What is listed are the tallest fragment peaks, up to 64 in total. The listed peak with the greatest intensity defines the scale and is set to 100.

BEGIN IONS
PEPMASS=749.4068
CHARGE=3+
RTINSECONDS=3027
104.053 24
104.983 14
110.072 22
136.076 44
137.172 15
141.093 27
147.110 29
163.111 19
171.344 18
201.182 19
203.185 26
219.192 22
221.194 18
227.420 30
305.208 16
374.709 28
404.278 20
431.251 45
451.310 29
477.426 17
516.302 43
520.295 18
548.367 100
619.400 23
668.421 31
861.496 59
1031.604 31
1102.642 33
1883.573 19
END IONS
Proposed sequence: (itraq8)-AGSVELLGAMAYC(cam)APK(itraq8)
How sure: good
Monoisotopic mass: 2245.2060 Da; Share of listed intensity explained: 45%; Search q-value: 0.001; Observed mass: 2245.199 Da; Stretches of unproven order: A1-S3, V4-L6, L7-G8, M10-C13
Fragment annotation:
- 451.310: y1
- 548.367: y2
- 619.400: y3
- 520.295: b3
- 861.496: b6
- 1031.604: b8
- 1102.642: b9
- 104.053: immonium M
- 136.076: immonium Y
- 305.208: whole tag

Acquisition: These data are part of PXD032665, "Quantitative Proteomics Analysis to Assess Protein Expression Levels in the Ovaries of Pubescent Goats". Sample organism: Capra hircus. Experimental condition: strain: Anhui white goat; material: ovary; itraq mix: prepubertal and pubertal ovaries. Enzyme used for proteolysis: trypsin. The peptides were measured on Q Exactive HF.